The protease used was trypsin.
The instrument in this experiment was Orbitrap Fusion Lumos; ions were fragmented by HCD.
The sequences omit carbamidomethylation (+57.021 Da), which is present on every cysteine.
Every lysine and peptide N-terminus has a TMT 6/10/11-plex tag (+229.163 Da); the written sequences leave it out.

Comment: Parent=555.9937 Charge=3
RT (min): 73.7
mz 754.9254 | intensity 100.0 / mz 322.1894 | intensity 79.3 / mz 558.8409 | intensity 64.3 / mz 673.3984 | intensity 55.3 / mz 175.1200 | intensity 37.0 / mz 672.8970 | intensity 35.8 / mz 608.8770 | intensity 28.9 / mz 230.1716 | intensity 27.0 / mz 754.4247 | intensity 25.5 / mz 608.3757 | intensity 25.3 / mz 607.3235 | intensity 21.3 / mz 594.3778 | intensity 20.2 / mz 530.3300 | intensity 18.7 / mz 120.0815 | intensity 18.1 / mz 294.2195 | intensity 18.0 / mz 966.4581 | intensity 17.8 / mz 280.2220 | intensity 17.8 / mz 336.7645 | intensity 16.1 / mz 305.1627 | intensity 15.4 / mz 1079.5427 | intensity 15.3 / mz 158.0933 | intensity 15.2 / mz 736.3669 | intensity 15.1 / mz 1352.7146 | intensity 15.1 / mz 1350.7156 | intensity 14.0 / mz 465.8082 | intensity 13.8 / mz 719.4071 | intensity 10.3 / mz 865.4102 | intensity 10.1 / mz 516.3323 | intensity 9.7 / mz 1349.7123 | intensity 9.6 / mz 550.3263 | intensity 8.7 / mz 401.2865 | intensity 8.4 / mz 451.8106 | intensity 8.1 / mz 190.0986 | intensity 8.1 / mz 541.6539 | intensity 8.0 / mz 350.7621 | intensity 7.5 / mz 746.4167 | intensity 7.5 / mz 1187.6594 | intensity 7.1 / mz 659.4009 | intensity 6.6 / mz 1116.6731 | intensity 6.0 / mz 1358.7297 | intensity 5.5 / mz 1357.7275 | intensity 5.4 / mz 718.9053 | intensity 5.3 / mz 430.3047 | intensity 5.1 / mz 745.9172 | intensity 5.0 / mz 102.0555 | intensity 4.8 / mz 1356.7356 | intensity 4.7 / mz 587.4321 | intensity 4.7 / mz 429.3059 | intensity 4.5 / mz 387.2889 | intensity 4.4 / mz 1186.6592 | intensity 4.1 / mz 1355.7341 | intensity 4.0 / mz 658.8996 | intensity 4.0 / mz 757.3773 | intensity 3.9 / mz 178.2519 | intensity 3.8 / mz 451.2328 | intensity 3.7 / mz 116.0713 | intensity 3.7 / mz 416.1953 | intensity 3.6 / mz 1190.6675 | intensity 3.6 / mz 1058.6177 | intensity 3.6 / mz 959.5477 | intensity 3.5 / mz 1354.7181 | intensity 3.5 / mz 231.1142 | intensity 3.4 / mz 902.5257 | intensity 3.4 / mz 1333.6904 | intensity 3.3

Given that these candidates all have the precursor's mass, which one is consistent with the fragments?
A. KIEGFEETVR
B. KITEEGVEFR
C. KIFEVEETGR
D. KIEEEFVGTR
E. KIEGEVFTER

Answer: B
Ion types: b and y; matched: 7 for A, 18 for B, 7 for C, 7 for D and 7 for E.

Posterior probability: 0.99
Assigned peaks: immonium E (102.0555), immonium F (120.0815), y1-NH3 (158.0933), y1 (175.1200), cleaved tag (230.1716), b1++ (294.2195), y2-NH3 (305.1627), y2 (322.1894), b2++ (350.7621), b3++ (401.2865), y3 (451.2328), b4++ (465.8082), b5++ (530.3300), b6-NH3++ (550.3263), b6++ (558.8409), b1 (587.4321), y5 (607.3235), b7++ (608.3757), b7++ isotope (608.8770), b8++ (672.8970), b8++ isotope (673.3984), y6 (736.3669), y7 (865.4102), y8 (966.4581), y9 (1079.5427), b6 (1116.6731)